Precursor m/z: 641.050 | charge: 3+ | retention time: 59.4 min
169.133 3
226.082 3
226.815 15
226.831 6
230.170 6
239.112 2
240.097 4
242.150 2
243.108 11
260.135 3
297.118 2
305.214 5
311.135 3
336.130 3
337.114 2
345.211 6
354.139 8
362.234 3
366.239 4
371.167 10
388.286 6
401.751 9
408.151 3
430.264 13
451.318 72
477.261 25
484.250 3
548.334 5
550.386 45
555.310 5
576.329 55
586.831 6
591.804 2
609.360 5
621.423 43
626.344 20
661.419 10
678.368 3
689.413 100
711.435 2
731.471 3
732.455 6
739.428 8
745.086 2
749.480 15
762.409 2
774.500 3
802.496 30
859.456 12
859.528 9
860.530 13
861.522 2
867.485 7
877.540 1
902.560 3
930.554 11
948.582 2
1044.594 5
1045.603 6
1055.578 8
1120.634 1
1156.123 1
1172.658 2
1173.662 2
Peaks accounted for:
* 242.150 = int(IGA)
* 243.108 = int(NQ)
* 305.214 = cleaved tag
* 362.234 = b1
* 371.167 = int(NQQ)
* 451.318 = y1
* 477.261 = b2
* 548.334 = a3
* 550.386 = y2
* 576.329 = b3
* 621.423 = y3
* 661.419 = a4
* 689.413 = b4
* 731.471 = y4-H2O
* 732.455 = y4-NH3
* 749.480 = y4
* 774.500 = a5
* 802.496 = b5
* 877.540 = y5
* 902.560 = a7
* 930.554 = b7
* 1044.594 = b8
* 1045.603 = b8 M+1
* 1172.658 = b9
* 1173.662 = b9 M+1
Proposed sequence: (+304.21)-GDVIIGANQQAVK(+304.21) 99%
Bonds covered: 11 of 12

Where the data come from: Proteins were digested with trypsin. Instrument = Orbitrap Fusion Lumos.